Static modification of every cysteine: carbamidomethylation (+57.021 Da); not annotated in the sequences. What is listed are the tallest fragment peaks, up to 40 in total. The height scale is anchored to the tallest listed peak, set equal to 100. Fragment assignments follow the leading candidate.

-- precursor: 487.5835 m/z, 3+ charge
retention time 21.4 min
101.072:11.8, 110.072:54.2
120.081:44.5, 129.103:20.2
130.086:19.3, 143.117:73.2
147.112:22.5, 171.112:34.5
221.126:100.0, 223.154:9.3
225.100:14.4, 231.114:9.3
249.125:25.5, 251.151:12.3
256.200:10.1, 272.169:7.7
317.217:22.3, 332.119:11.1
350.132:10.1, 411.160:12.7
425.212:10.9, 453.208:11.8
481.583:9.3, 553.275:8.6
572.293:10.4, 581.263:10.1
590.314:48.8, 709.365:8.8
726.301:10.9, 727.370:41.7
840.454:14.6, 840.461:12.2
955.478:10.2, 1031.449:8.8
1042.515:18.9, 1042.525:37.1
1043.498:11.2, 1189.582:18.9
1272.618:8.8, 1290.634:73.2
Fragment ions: 147.112 = y1, 317.217 = y3, 590.314 = y6, 727.370 = y7, 840.454 = y8, 955.478 = y9, 1042.515 = y10, 1189.582 = y11, 1290.634 = y12, 171.112 = b2, 129.103 = y1-H2O, 130.086 = y1-NH3, 709.365 = y7-H2O, 1272.618 = y12-H2O, 143.117 = a2, 481.583 = prec-H2O^3, 223.154 = internal-LH-CO, 251.151 = internal-LH, 350.132 = internal-FSD, 411.160 = internal-HSAD, 453.208 = internal-SDLH, 110.072 = imm(H), 120.081 = imm(F)
ID: AVTFSDLHSADGLK
Match probability: 99%
Modifications: none
Monoisotopic mass: 1459.7307 Da
Precursor error: -1.4 ppm
Share of listed intensity explained: 66%
Order taken from the database: A1-V2, S9-D11, G12-L13

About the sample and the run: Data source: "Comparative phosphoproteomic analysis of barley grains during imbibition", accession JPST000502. Sample conditions: organism: Hordeum vulgare; strain: Golden Promise; material: embryo; extract: phosphopeptide enrichment (HAMMOC, titania). Cleaved with trypsin. Data acquired on TripleTOF 5600.